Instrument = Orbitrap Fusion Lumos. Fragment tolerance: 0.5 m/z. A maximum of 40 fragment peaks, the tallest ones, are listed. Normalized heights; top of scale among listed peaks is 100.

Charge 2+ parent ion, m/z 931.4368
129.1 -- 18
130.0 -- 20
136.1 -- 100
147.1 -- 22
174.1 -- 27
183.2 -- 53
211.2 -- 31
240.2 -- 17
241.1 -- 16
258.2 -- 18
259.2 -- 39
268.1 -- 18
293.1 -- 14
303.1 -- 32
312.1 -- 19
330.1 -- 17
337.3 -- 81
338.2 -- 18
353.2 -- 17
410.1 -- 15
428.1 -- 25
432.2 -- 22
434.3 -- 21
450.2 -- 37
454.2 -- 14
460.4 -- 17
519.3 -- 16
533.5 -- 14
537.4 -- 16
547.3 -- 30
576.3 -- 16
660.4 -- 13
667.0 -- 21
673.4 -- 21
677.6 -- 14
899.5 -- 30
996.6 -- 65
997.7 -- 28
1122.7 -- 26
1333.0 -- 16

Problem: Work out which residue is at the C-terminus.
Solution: The residue is lysine (K).

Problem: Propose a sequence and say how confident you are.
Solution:
- (+42.01)-MEEPLGS(+79.97)PPAALSALEK, 99%

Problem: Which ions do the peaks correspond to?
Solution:
* 129.1 = y1-H2O
* 130.0 = y1-NH3
* 147.1 = y1
* 174.1 = b1
* 258.2 = y2-H2O
* 259.2 = y2-NH3
* 303.1 = b2
* 432.2 = b3
* 450.2 = y9²⁺
* 460.4 = y4
* 533.5 = y11-H3PO4²⁺
* 547.3 = y5
* 660.4 = y6
* 667.0 = y14-H3PO4²⁺
* 899.5 = y9
* 996.6 = y10
* 997.7 = y10 M+1
* 1122.7 = y12-H3PO4

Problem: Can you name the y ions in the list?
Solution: y1, y4, y5, y6, y9 and y10.

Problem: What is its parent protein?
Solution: RILP-like protein 1 (Rilpl1, Q9JJC6), residues 1 to 17.